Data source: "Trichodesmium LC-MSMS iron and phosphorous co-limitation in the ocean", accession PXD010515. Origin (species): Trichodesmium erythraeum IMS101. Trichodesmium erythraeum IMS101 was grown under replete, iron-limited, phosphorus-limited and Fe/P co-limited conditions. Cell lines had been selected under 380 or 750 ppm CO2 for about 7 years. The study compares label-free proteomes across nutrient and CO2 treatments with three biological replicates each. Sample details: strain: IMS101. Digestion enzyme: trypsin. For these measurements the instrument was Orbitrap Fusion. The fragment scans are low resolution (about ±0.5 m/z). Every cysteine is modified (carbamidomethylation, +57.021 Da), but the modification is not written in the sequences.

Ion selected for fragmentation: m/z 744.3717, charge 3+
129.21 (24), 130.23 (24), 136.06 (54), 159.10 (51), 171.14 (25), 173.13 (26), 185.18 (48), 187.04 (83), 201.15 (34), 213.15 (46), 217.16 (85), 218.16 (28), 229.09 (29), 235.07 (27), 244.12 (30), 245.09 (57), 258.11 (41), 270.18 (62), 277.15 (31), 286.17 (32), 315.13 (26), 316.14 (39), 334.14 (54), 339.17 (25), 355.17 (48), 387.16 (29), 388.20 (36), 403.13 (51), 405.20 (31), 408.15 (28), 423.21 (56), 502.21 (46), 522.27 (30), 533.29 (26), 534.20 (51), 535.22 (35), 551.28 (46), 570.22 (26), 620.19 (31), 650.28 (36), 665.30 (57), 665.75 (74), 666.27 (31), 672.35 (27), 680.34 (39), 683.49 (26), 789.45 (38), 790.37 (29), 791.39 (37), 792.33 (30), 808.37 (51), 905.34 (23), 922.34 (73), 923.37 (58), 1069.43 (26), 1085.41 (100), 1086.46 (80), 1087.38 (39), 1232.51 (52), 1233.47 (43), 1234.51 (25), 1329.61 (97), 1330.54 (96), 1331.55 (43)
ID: GEFSVVIGLPFYNQEQFEK, 99%
Mods: none
Monoisotopic mass: 2230.0946 Da
Precursor error: -0.6 ppm
Cleavages seen: 11 of 18
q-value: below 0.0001
Source protein: Uncharacterized protein (Tery_4593, Q10W05)
Residues: 128-146
Species: Trichodesmium erythraeum
Order not shown by the fragments: G1-E2, S4-G8, F17-K19
Matched peaks:
m/z 136.06: Y immonium
m/z 159.10: a2
m/z 187.04: b2
m/z 316.14: b3-H2O
m/z 334.14: b3
m/z 403.13: b4-H2O
m/z 423.21: y3
m/z 502.21: b5-H2O
m/z 533.29: y4-H2O
m/z 551.28: y4
m/z 665.75: y10 2+
m/z 680.34: y5
m/z 789.45: b8
m/z 808.37: y6
m/z 905.34: y7-NH3 or b16 2+
m/z 922.34: y7
m/z 1085.41: y8
m/z 1086.46: y8 13C
m/z 1232.51: y9
m/z 1233.47: y9 13C
m/z 1329.61: y10
m/z 1330.54: y10 13C